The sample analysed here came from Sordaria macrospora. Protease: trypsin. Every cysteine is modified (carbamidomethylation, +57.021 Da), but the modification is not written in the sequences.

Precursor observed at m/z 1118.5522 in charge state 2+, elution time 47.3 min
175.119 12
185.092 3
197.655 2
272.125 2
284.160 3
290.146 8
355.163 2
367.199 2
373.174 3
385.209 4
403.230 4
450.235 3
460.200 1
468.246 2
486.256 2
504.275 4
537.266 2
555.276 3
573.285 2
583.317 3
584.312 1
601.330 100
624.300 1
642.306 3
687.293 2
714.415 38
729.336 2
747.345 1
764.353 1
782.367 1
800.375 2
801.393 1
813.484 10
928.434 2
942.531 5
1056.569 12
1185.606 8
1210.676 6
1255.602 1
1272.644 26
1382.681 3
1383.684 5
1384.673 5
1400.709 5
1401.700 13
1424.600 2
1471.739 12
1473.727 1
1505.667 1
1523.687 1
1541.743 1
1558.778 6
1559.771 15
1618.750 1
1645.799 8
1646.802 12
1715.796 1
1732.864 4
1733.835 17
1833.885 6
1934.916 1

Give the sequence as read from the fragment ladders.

The precursor has m/z 1118.5522 and charge 2+, which gives a neutral mass of 2235.090 Da.

y series (read from the C-terminus; start 19.018, water plus a proton):
y1 175.119: +156.101 = R
y2 290.146: +115.027 = D
y3 403.230: +113.084 = L/I
y5 601.330: +198.100 = a gap that fits P + T (order open)
y6 714.415: +113.085 = L/I
y7 813.484: +99.069 = V
y8 942.531: +129.047 = E
y9 1056.569: +114.038 = N
y10 1185.606: +129.037 = E
y11 1272.644: +87.038 = S
y12 1400.709: +128.065 = Q
y13 1471.739: +71.030 = A
y14 1558.778: +87.039 = S
y15 1645.799: +87.021 = S
y? 1934.916: +289.117 = a gap (residues unknown)
Remainder from the last y ion to MH+: 301.18 = a gap (residues unknown)

b ladder, read from the N-terminal end, beginning with a proton (1.007):
b? 504.275: +503.268 = a gap (residues unknown)
b? 1833.885: +1329.610 = a gap (residues unknown)
From the final b ion to the full peptide (MH+, water subtracted): 384.20 = a gap (residues unknown)

From b 504.275, y 1934.916 and the neutral mass: 202.09 = a gap that fits A + M, or T + T (order open)
From b 504.275, y 1645.799 and the neutral mass: 87.03 = S

Sequence with mass gaps: [gap 301.18][gap 202.09]SSSAQSENEVL[gap 198.100]LDR. L = Leu or Ile.

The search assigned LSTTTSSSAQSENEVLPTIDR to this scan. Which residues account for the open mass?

- LST: calculated 301.164, observed 301.18
- TT: calculated 202.095, observed 202.09
- PT: calculated 198.100, observed 198.100
Calculated mass 2235.087 Da; observed 2235.090 Da.

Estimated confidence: 99%
Annotation: 175.12 = y1+ | 290.15 = y2+ | 403.23 = y3+ | 601.33 = y5+ | 714.42 = y6+ | 813.48 = y7+ | 942.53 = y8+ | 1056.57 = y9+ | 1185.61 = y10+ | 1272.64 = y11+ | 1400.71 = y12+ | 1471.74 = y13+ | 1558.78 = y14+ | 1645.80 = y15+ | 1934.92 = y18+ | 504.28 = b5+ | 1833.89 = b18+ | 583.32 = y5-H2O+ | 584.31 = y5-NH3+ | 1255.60 = y11-NH3+ | 1382.68 = y12-H2O+ | 1383.68 = y12-NH3+ | 1541.74 = y14-NH3+ | 284.16 = b3-H2O+ | 385.21 = b4-H2O+ | 486.26 = b5-H2O+ | 573.29 = b6-H2O+ | 747.35 = b8-H2O+ | 1505.67 = b15-NH3+ | 1618.75 = b16-NH3+ | 1715.80 = b17-NH3+ | 1646.80 = y15+ M+1